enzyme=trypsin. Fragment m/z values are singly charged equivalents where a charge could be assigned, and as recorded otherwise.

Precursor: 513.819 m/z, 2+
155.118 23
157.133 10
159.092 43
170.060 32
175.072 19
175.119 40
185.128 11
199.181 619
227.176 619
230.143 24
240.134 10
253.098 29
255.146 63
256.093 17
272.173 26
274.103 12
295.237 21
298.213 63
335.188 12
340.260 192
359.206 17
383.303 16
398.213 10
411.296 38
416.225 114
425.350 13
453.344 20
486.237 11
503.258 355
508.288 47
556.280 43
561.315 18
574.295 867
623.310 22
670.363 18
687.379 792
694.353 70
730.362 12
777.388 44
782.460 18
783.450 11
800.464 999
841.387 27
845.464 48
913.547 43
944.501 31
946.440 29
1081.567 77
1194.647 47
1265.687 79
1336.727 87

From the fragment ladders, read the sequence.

Precursor record: m/z 513.819 | charge 2+ | neutral mass 1025.623 Da.

For the y series, read from the C-terminus and start from water plus a proton (19.018):
y1 175.119: +156.101 = R
y2 272.173: +97.054 = P
y3 359.206: +87.033 = S
y4 416.225: +57.019 = G
y5 503.258: +87.033 = S
y6 574.295: +71.037 = A
y7 687.379: +113.084 = L/I
y8 800.464: +113.085 = L/I
y9 913.547: +113.083 = L/I
The last y ion falls 113.08 short of MH+, which corresponds to L/I

The b ladder begins at 1.007 (a proton) and is read from the N-terminus:
b2 227.176: +226.169 = a gap consistent with L/I + L/I
b3 340.260: +113.084 = L/I
b4 453.344: +113.084 = L/I

Peptide matched to the spectrum: LIILASGSPR, computed mass 1025.623 Da. The masses do not tell L from I, so that choice is not read from the ladders.

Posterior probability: 99%
Peak assignments: 157.133 [internal LA-CO], 175.119 [y1], 185.128 [internal LA], 199.181 [a2], 227.176 [b2], 255.146 [y2-NH3], 272.173 [y2], 298.213 [internal ILA], 335.188 [y7-H2O 2+], 340.260 [b3], 359.206 [y3], 398.213 [y4-H2O], 411.296 [internal IILA], 416.225 [y4], 425.350 [a4], 453.344 [b4], 503.258 [y5], 556.280 [y6-H2O], 574.295 [y6], 687.379 [y7], 782.460 [y8-H2O], 800.464 [y8], 913.547 [y9]